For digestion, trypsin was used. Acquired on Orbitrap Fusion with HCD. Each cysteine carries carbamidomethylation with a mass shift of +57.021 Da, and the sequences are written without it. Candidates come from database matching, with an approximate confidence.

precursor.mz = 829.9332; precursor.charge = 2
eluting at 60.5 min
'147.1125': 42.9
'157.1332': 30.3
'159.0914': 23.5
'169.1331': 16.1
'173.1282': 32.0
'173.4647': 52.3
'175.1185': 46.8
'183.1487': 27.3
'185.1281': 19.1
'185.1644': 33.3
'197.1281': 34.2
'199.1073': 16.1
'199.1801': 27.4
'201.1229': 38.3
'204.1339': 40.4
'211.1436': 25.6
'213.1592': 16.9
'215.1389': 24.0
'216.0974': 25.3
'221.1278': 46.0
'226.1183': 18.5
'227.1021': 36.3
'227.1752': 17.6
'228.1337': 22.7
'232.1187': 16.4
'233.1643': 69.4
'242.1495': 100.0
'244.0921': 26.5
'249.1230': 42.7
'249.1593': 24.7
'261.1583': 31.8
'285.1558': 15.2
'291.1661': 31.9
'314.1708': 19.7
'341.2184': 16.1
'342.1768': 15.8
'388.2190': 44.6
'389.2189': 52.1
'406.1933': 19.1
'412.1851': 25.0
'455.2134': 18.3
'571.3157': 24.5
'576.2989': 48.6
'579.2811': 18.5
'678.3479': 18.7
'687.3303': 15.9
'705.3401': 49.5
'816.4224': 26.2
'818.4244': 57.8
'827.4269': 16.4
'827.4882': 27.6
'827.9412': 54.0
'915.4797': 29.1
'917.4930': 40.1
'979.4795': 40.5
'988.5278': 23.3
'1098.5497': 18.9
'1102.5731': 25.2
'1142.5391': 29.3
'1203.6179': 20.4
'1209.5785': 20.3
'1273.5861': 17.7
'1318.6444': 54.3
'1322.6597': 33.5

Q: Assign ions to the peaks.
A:
y1 +K: 147.1125
y2 +G: 204.1339
y3 +S: 291.1661
y4 +D: 406.1933
y6 +GL: 576.2989
y7 +E: 705.3401
y8 +I: 818.4244
y9 +V: 917.4930
y10 +A: 988.5278
y11 +N: 1102.5731
y12 +T: 1203.6179
y13 +D: 1318.6444
b3 +GAL: 242.1495
b4 +V: 341.2184
y7-18: 687.3303
int NAV: 285.1558

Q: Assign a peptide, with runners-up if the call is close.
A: GALVDTNAVIEGLDSGK - 99%

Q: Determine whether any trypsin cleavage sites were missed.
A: None were missed.